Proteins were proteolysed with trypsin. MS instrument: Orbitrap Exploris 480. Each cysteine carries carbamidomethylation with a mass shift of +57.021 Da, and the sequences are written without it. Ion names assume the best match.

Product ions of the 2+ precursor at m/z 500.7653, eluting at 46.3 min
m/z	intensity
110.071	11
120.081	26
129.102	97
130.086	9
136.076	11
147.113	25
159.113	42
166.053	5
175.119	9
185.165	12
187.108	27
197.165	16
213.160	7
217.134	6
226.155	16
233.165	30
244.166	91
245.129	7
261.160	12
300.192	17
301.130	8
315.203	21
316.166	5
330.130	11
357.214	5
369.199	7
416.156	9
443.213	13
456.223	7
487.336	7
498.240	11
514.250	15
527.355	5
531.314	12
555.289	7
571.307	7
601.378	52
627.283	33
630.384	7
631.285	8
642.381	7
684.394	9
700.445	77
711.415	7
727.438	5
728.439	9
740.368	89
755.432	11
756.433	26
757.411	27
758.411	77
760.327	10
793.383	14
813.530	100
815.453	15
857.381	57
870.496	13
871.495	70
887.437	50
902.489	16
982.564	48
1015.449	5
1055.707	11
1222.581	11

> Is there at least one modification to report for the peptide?
No modifications to list.

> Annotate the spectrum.
y1 = 175.12 | y3 = 369.20 | y4 = 498.24 | y5 = 627.28 | y6 = 740.37 | y7 = 887.44 | b2 = 261.16 | a2 = 233.17 | immonium H = 110.07 | immonium F = 120.08

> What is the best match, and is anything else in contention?
LFLEEHGR [confident]
Probably co-isolated: SVIVNALRK, 2+, precursor 500.32. Ions: y1 = 147.11 | b2 = 187.11 | b3 = 300.19 | y4 = 487.34 | y5 = 601.38 | y6 = 700.45 | y7 = 813.53